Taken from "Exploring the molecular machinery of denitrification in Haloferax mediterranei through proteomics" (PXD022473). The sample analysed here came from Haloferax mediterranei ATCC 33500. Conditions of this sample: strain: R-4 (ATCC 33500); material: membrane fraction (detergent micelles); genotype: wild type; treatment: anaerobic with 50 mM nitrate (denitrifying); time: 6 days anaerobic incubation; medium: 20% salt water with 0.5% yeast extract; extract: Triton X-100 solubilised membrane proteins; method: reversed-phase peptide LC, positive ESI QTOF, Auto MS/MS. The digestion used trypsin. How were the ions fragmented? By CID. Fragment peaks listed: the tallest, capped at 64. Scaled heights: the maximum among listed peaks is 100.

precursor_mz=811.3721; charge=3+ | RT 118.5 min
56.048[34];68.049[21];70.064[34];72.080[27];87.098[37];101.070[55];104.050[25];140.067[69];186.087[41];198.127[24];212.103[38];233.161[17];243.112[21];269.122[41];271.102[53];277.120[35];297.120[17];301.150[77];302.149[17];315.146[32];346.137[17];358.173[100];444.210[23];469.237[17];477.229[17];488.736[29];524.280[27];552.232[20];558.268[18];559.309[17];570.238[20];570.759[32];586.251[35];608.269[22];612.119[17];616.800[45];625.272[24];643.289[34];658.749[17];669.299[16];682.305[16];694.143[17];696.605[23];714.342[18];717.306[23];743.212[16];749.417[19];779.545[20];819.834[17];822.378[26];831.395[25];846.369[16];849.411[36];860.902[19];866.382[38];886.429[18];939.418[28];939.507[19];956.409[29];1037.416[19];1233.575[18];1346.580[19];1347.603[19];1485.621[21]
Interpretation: FESLQEELQQMLQGGAGPMGPGGA
Chance of being right: 90%
Elemental formula: C103H162N28O36S2
Precursor error: -8.4 ppm
Share of listed intensity explained: 33%
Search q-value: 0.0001
Measured neutral mass: 2431.094 Da
Stretches of unproven order: F1-E2, S3-L4, Q5-L12, Q13-A16, G17-M19, P21-A24
Ions assigned:
Imm-P 70.064
Imm-Q 101.070
Imm-M 104.050
y3-H2O 186.087
int(GPG) 212.103
int(GPGG) 269.122
b2 277.120
y4 301.150
b3-H2O 346.137
y5 358.173
b4 477.229
y8 643.289
b6-NH3 717.306
y12 956.409
b11-NH3 1346.580